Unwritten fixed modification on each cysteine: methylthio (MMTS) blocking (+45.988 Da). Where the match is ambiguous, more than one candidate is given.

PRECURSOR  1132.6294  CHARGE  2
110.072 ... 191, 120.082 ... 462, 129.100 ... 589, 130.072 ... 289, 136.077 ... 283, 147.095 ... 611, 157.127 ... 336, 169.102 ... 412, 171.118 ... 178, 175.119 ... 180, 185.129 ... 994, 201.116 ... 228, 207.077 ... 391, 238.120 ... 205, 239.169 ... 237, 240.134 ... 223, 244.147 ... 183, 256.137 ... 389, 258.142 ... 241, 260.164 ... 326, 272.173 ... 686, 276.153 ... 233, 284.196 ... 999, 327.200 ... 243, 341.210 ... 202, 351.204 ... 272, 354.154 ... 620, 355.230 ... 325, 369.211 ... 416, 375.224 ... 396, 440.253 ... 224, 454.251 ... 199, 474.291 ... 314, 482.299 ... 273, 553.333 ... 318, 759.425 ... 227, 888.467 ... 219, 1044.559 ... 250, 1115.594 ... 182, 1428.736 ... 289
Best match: ALVAPASLIAQNAGVEGEVVVEK (0.50); else AIVAPASLIAQNAGVEGEVVVEK (0.50)
These differ only by I and L, which have the same mass.
Neutral mass: 2263.244 Da
Ion assignments under the best match:
110.072 ... 191 (unknown), 120.082 ... 462 (unknown), 129.100 ... 589 (unknown), 130.072 ... 289 (unknown), 136.077 ... 283 (unknown), 147.095 ... 611 (unknown), 157.127 ... 336 (unknown), 169.102 ... 412 (unknown), 171.118 ... 178 (unknown), 175.119 ... 180 (unknown), 185.129 ... 994 (b2), 201.116 ... 228 (unknown), 207.077 ... 391 (unknown), 238.120 ... 205 (unknown), 239.169 ... 237 (unknown), 240.134 ... 223 (internal-APA), 244.147 ... 183 (unknown), 256.137 ... 389 (unknown), 258.142 ... 241 (y2-H2O), 260.164 ... 326 (unknown), 272.173 ... 686 (unknown), 276.153 ... 233 (y2), 284.196 ... 999 (b3), 327.200 ... 243 (unknown), 341.210 ... 202 (unknown), 351.204 ... 272 (unknown), 354.154 ... 620 (unknown), 355.230 ... 325 (b4), 369.211 ... 416 (internal-PASL), 375.224 ... 396 (y3), 440.253 ... 224 (unknown), 454.251 ... 199 (unknown), 474.291 ... 314 (y4), 482.299 ... 273 (internal-PASLI), 553.333 ... 318 (internal-PASLIA), 759.425 ... 227 (y7), 888.467 ... 219 (y8), 1044.559 ... 250 (y10), 1115.594 ... 182 (y11), 1428.736 ... 289 (y14)

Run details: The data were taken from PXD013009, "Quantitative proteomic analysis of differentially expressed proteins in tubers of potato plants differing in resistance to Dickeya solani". The sample was taken from Solanum tuberosum. Sample details: material: tuber tissue. enzyme=trypsin. Mass spectrometer used: Q Exactive.